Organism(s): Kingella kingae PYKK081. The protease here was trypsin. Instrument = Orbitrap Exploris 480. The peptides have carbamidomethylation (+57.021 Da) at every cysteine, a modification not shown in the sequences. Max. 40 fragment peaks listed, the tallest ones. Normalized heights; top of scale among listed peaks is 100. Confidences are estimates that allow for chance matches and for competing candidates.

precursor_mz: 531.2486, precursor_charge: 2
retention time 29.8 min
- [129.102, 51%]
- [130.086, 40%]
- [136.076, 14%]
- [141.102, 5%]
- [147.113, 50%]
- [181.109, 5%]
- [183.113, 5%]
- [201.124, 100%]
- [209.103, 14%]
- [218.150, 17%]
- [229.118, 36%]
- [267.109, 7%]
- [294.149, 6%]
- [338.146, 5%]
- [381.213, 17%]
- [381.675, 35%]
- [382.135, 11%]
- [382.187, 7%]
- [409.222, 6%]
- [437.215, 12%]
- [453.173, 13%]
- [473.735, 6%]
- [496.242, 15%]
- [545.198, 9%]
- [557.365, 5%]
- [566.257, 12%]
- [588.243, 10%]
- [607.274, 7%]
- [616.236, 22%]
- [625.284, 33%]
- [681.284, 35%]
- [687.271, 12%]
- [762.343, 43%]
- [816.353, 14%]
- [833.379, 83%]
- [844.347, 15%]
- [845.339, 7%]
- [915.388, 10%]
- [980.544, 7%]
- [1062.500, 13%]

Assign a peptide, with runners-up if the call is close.
DLAHEDYAK [99%]

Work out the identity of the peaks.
{"147.113": "y1", "218.150": "y2", "381.213": "y3", "496.242": "y4", "625.284": "y5", "762.343": "y6", "381.675": "y6++", "833.379": "y7", "473.735": "y8++", "229.118": "b2", "437.215": "b4", "566.257": "b5", "681.284": "b6", "844.347": "b7", "915.388": "b8", "129.102": "y1-H2O", "130.086": "y1-NH3", "607.274": "y5-H2O", "816.353": "y7-NH3", "201.124": "a2", "409.222": "a4", "181.109": "internal AH-CO", "209.103": "internal AH", "267.109": "internal HE", "338.146": "internal AHE", "382.135": "internal HED", "453.173": "internal AHED", "545.198": "internal HEDY", "136.076": "Y immonium"}